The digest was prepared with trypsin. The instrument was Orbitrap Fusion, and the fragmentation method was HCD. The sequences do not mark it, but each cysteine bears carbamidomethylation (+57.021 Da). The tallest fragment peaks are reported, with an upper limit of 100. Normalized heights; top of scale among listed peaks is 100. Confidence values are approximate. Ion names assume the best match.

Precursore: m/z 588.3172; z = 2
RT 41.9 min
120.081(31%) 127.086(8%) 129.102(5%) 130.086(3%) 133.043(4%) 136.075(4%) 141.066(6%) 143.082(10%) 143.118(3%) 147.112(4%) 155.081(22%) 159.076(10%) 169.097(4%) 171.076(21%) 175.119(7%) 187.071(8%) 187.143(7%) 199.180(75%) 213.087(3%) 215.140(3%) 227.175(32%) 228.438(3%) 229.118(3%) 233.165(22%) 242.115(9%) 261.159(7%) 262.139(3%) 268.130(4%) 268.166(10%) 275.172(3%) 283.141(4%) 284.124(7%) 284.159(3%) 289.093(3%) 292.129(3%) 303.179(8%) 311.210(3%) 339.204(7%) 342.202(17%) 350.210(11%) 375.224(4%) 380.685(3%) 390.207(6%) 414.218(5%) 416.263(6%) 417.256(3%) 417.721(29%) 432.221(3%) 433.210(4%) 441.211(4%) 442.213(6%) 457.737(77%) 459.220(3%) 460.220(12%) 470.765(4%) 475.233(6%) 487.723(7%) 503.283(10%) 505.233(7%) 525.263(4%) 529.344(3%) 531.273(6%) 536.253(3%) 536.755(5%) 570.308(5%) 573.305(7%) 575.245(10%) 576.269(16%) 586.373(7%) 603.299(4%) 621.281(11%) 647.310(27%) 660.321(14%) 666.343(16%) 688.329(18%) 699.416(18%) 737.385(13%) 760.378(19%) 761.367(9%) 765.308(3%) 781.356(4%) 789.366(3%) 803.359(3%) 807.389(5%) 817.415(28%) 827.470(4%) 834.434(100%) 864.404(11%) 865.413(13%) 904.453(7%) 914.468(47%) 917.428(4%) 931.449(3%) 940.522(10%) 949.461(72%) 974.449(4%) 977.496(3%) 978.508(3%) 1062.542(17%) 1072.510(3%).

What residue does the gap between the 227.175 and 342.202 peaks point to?
Taking the difference yields 115.027, in agreement with aspartate (D), residue mass 115.027.

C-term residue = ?
Lysine, symbol K.

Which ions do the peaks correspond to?
y1-18 129.102, y1-17 130.086, immonium Y 136.075, y1 147.112, a2 199.180, b2 227.175, y2 262.139, internal-DPA 284.124, b3 342.202, y3 375.224, y7^2+ 417.721, internal-PAYQ 460.220, y8^2+ 475.233, y4 503.283, internal-PAYQI 573.305, y5 666.343, internal-PAYQID 688.329, y6 737.385, y7-17 817.415, y7 834.434, y8-18 931.449, y8 949.461, y9 1062.542

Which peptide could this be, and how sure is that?
ILDPAYQIDK, 99%

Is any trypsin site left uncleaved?
No site was missed.

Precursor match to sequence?
Compared with the calculated m/z (588.3190), the error amounts to -3.0 ppm.

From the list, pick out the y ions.
y1, y2, y3, y4, y5, y6, y7, y8 and y9.